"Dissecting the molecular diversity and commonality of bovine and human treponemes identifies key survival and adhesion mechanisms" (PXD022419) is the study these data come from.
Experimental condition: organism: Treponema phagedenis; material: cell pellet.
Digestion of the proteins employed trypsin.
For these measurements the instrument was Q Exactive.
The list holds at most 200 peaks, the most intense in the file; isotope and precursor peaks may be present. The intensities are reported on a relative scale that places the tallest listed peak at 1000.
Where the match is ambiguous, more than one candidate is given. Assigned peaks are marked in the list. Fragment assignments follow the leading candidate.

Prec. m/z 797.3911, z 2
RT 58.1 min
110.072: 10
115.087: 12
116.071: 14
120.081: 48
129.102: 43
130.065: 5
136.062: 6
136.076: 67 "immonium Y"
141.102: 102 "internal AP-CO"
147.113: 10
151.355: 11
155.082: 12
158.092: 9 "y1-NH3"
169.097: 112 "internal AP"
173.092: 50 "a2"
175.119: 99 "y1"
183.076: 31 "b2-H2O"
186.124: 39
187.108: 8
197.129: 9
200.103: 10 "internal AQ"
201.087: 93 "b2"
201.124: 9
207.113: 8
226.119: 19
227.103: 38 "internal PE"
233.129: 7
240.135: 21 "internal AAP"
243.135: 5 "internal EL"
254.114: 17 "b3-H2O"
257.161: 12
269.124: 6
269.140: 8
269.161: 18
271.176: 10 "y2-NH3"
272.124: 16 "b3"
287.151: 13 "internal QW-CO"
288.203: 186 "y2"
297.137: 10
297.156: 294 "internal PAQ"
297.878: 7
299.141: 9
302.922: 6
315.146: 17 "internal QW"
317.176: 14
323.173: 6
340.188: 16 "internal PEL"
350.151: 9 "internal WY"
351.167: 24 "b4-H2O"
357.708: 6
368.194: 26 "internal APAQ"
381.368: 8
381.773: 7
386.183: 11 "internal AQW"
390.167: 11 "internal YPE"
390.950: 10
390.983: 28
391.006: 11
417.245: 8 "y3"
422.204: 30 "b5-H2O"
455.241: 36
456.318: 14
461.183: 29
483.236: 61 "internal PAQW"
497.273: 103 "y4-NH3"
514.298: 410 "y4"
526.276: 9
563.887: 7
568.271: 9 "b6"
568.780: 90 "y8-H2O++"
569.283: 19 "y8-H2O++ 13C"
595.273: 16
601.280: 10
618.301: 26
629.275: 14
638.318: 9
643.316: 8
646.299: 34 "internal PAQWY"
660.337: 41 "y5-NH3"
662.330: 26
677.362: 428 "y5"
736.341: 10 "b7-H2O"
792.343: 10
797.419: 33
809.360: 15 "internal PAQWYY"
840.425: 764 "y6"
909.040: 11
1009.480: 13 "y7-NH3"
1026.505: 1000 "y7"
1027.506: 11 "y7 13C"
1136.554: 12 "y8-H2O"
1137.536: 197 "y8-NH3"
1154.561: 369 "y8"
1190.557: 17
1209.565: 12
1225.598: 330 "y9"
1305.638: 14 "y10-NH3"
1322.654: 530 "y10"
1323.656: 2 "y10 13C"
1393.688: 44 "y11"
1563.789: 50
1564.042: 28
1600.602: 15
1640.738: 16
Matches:
1) EAAPAQWYYPELR (prob. 99%)
Explained intensity: 87%
Source protein: Cytidylyltransferase (FUT82_00120, A0A0B7GWJ9)
Protein positions: 184-196